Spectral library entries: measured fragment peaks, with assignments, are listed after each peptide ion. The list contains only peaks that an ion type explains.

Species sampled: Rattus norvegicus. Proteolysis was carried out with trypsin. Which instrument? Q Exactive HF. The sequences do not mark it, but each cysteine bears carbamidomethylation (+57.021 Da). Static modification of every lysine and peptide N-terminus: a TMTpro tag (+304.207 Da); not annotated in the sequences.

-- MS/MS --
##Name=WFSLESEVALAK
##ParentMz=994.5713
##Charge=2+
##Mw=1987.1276
Ion m/z,I,Annotation
120.081,29,imm(F)
159.092,12,imm(W)
305.215,55,cleaved tag
451.320,100,y1+
463.299,27,a1+
491.294,68,b1+
522.357,65,y2+
635.441,47,y3+
638.362,39,b2+
706.478,59,y4+
725.395,42,b3+
805.547,29,y5+
810.486,10,a4+
838.480,35,b4+
934.590,13,y6+
967.522,54,b5+
1021.622,36,y7+
1054.556,23,b6+
1150.668,26,y8+
1155.600,10,a7+
1165.587,28,b7-H2O+
1183.596,72,b7+
1254.674,10,a8+
1263.752,11,y9+
1282.666,69,b8+
1350.783,26,y10+
1353.702,75,b9+
1466.786,40,b10+
1497.848,30,y11+
1537.824,24,b11+
Posterior probability: 0.99

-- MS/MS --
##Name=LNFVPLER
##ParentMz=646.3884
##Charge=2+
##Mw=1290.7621
Ion m/z,I,Annotation
112.087,2,imm(R-NH3)
120.081,7,imm(F)
158.092,2,y1-NH3+
175.119,27,y1+
287.135,3,y2-NH3+
304.162,2,y2+
305.214,5,cleaved tag
340.187,3,int PLE
361.187,2,int NFV
390.303,4,a1+
400.219,2,y3-NH3+
418.298,9,b1+
497.272,15,y4-NH3+
514.298,15,y4+
532.341,10,b2+
613.367,4,y5+
651.415,6,a3+
679.410,25,b3+
750.483,5,a4+
760.434,5,y6+
778.478,23,b4+
857.451,3,y7-NH3+
874.477,14,y7+
1291.769,100,p+
Posterior probability: 0.99

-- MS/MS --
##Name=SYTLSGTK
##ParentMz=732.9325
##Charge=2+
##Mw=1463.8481
Ion m/z,I,Annotation
305.214,8,cleaved tag
364.252,2,a1+
392.246,11,b1+
451.320,12,y1+
527.315,3,a2+
552.368,6,y2+
555.310,7,b2+
609.389,12,y3+
628.362,2,a3+
638.347,2,b3-H2O+
656.357,15,b3+
696.421,20,y4+
741.448,4,a4+
751.430,4,b4-H2O+
769.442,14,b4+
809.505,10,y5+
838.463,2,b5-H2O+
856.474,12,b5+
910.553,8,y6+
913.492,6,b6+
986.548,2,a7+
1014.539,6,b7+
1073.618,6,y7+
1464.855,100,p+
Posterior probability: 0.99

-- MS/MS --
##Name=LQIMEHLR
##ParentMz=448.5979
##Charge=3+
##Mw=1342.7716
Ion m/z,I,Annotation
110.071,32,imm(H)
158.092,3,y1-NH3+
175.119,34,y1+
213.134,10,y3++
223.155,4,int HL-CO
249.098,8,int EH-H2O
251.151,7,int HL
267.109,9,int EH
271.176,3,y2-NH3+
288.203,14,y2+
305.214,32,cleaved tag
362.182,2,int EHL-H2O
380.138,2,int MEH-H2O
380.193,4,int EHL
390.304,19,a1+
398.149,11,int MEH
408.234,10,y3-NH3+
418.298,95,b1+
425.262,40,y3+
511.233,5,int IMEH
518.363,10,a2+
536.294,14,y4-H2O+
537.274,3,y4-NH3+
546.357,100,b2+
554.304,58,y4+
631.447,5,a3+
642.414,6,b3-NH3+
659.441,24,b3+
667.333,3,y5-H2O+
668.317,7,y5-NH3+
685.345,93,y5+
781.400,3,y6-NH3+
790.481,4,b4+
798.428,31,y6+
909.460,11,y7-NH3+
919.524,3,b5+
926.487,9,y7+
Posterior probability: 0.99